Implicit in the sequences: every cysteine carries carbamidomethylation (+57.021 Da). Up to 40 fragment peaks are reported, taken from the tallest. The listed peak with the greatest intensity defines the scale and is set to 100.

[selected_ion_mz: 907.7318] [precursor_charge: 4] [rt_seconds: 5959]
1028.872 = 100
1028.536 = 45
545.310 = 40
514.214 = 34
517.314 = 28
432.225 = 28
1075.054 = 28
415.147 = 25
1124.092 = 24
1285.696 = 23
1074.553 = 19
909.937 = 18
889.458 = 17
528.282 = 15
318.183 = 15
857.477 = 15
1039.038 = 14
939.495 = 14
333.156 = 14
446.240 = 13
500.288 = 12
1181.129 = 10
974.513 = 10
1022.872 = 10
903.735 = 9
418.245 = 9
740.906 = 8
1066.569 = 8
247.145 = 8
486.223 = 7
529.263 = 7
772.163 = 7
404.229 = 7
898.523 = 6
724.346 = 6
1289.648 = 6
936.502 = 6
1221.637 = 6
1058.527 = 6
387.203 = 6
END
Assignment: VFANLPSDDVPLIVAEAVWQYSHHVLAGLTTHK 90%
Molecular formula: C168H255N43O47
Mass error: +2.6 ppm
Explained intensity: 77%
Cleavages seen: 10 of 32
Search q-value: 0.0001
Precursor neutral mass: 3626.898 Da
Labelled peaks:
mz,ion
247.145,b_2
318.183,b_3
333.156,FAN internal
404.229,a_4
415.147,PSDD internal
432.225,b_4
446.240,FANL internal
514.214,PSDDV internal
517.314,a_5
528.282,b_5-NH3
545.310,b_5
857.477,y_23 3+
889.458,y_15 2+
974.513,y_17 2+
1028.536,y_28 3+
1028.872,y_28 3+ 13C
1039.038,y_18 2+
1058.527,b_10
1074.553,y_19 2+
1075.054,y_19 2+ 13C
1124.092,y_20 2+
1285.696,y_23 2+

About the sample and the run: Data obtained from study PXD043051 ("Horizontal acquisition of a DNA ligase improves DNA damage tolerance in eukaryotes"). Sample species: Adineta vaga. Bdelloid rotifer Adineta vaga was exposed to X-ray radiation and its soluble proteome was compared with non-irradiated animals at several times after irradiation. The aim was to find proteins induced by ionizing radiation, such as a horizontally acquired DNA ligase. The sample: material: whole animal soluble protein extract. Proteins were proteolysed with trypsin. The measurements were made on timsTOF Pro.